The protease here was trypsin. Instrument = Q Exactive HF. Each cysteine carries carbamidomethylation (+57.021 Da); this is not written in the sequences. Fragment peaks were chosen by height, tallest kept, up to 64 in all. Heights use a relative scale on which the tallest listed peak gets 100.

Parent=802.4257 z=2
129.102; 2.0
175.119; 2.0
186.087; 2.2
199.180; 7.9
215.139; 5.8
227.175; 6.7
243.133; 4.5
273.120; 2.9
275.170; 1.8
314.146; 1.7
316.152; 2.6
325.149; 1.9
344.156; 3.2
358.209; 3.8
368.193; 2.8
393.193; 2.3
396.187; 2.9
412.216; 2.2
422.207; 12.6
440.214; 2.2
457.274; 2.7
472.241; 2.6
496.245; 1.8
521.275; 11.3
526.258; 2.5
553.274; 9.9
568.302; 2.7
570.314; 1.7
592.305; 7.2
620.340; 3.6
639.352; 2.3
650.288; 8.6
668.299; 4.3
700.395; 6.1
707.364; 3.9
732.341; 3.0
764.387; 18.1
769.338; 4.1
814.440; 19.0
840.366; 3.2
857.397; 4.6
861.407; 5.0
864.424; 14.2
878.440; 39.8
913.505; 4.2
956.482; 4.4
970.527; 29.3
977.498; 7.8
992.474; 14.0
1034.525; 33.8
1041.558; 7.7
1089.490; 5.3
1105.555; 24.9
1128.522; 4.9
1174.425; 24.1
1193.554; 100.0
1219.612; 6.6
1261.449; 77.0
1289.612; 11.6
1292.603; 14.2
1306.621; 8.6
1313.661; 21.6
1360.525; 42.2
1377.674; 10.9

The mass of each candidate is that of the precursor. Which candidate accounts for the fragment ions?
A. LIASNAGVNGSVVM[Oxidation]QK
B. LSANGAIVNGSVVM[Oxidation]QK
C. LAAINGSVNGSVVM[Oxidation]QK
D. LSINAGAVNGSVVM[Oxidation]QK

LIASNAGVNGSVVM[Oxidation]QK, labeled A.

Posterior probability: 0.99
Interpreted peaks: 275.17 (y2), 422.21 (y3), 521.28 (y4), 620.34 (y5), 707.36 (y6), 764.39 (y7), 878.44 (y8), 977.50 (y9), 1034.53 (y10), 1105.56 (y11), 553.27 (y11(2+)), 1219.61 (y12), 1306.62 (y13), 1377.67 (y14), 227.18 (b2), 570.31 (b6), 129.10 (y1-H2O), 358.21 (y3-CH4SO), 457.27 (y4-CH4SO), 700.40 (y7-CH4SO), 814.44 (y8-CH4SO), 861.41 (y8-NH3), 913.51 (y9-CH4SO), 970.53 (y10-CH4SO), 1041.56 (y11-CH4SO), 1289.61 (y13-NH3), 199.18 (a2), 273.12 (internal ASN), 344.16 (internal ASNA)